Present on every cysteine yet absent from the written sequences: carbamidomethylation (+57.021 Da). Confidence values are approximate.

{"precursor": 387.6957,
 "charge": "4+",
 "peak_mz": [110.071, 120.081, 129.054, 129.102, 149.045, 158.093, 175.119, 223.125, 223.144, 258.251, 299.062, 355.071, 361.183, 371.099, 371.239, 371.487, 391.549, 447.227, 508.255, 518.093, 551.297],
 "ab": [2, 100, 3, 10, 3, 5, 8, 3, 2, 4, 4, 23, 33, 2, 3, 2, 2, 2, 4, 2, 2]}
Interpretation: GKEVHVENFFGER
Confidence: probable
Modifications: none | Elemental formula: C69H102N20O21 | Monoisotopic mass: 1546.7528 Da | Precursor error: +0.6 ppm | Cleavages seen: 5 of 12 | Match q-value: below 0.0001 | Source protein: Large ribosomal subunit protein uL6 (rpl6p, A0A060HGG4) | Measured neutral mass: 1546.754 Da
Annotated peaks: imm. F at 120.081, y3 at 361.183, y1 at 175.119, y1-NH3 at 158.093, y4 at 508.255, b8^2 at 447.227, imm. H at 110.071, b5 at 551.297

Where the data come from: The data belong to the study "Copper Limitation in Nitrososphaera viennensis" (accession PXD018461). Sample from Nitrososphaera viennensis EN76. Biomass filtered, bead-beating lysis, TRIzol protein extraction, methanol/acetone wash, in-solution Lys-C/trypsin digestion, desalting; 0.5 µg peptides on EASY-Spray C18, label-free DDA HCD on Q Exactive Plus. Sample conditions: strain: EN76; material: cells; treatment: copper limitation (TETA chelator); time: 13 days; extract: TRIzol protein extract. Digestion: trypsin. The data come from Q Exactive Plus. Multiply charged fragments may be listed at their singly charged m/z, since the data were charge-deconvoluted.